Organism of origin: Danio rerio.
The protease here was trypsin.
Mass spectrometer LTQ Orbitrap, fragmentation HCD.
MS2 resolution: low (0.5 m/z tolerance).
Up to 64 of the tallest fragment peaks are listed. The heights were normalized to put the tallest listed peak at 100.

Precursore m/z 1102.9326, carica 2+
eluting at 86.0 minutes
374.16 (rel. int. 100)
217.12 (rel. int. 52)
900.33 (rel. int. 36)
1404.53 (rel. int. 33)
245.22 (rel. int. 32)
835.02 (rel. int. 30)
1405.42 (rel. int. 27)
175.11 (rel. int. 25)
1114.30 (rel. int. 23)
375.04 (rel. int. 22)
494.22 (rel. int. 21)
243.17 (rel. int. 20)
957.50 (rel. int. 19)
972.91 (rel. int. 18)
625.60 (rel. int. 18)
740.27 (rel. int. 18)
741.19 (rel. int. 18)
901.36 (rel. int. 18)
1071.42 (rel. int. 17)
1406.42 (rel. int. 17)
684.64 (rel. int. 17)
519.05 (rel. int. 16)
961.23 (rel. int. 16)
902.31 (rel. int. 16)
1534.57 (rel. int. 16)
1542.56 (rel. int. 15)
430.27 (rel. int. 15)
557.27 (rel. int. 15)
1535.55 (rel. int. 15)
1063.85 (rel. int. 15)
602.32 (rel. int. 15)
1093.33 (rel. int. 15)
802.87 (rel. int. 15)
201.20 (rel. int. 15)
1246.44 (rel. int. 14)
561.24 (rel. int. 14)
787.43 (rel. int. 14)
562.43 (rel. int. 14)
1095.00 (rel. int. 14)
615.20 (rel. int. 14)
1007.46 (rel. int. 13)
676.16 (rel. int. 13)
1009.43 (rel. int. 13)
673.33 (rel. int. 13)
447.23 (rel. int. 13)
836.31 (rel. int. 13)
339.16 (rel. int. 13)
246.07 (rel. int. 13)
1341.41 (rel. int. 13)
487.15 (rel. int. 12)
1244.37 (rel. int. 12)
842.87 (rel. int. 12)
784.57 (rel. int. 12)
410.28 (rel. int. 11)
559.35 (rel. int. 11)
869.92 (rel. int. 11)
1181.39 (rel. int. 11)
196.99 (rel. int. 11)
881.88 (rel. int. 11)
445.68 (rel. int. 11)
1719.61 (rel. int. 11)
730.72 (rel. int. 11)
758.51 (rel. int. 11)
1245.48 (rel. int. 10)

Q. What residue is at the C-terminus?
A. Arginine (R)

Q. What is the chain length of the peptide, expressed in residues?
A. Residues: 18.

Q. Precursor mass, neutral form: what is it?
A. 2203.851 Da, which is the difference m/z − 1.00728 multiplied by 2.

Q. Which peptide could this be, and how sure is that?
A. MIEINAEC(cam)MNVC(cam)DMGM(ox)DR
How sure: 90%
Next best: MIEINAEC(cam)MNVC(cam)DM(ox)GMDR (5%)

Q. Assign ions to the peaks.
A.
y1 175.11
a2 217.12
b2 245.22
b3 374.16
b3 isotope 375.04
b4 487.15
y4 494.22
y9^2+ 557.27
y6 740.27
y13^2+ 802.87
y7 900.33
y7 isotope 901.36
y10 1244.37
y10 isotope 1245.48
y11 1404.53
y11 isotope 1405.42

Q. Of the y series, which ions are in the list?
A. y1, y4, y6, y7, y9, y10, y11 and y13.

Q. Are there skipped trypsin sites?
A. None present.

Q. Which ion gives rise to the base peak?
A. The signal at m/z 374.16 is annotated b3: the first 3 residues (MIE), charge 1+.

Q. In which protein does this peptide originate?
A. Beta-crystallin B1 (crybb1l1, E7F8M1), residues 44 to 61.